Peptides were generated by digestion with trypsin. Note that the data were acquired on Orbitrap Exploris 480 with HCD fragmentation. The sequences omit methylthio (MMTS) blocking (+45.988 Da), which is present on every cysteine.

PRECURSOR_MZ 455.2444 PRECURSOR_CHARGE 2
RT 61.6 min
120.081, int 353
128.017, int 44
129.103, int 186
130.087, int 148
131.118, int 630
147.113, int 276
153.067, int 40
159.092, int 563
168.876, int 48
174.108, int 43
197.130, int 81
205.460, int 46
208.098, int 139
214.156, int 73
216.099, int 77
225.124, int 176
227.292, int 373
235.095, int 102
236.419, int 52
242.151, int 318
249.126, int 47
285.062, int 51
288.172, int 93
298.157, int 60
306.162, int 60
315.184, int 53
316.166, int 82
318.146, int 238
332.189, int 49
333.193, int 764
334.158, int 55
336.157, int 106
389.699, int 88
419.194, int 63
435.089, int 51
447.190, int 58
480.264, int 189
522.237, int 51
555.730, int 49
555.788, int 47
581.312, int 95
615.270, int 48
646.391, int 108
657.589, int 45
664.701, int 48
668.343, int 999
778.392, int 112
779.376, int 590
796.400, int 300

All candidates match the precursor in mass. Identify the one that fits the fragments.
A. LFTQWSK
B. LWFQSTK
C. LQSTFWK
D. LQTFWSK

C (LQSTFWK). The b and y ion matches total 2 for A, 2 for B, 7 for C and 4 for D.

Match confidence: 0.99
Peak annotations: imm F (120.081), y1-H2O (129.103), y1-NH3 (130.087), y1 (147.113), imm W (159.092), a2 (214.156), internal QS (216.099), b2-NH3 (225.124), b2 (242.151), internal TF (249.126), internal FW-CO (306.162), y2-H2O (315.184), y2-NH3 (316.166), internal STF-H2O (318.146), y2 (333.193), internal FW (334.158), internal STF (336.157), y6-H2O²⁺ (389.699), y3 (480.264), internal STFW (522.237), y4 (581.312), y5 (668.343), y6-H2O (778.392), y6-NH3 (779.376), y6 (796.400)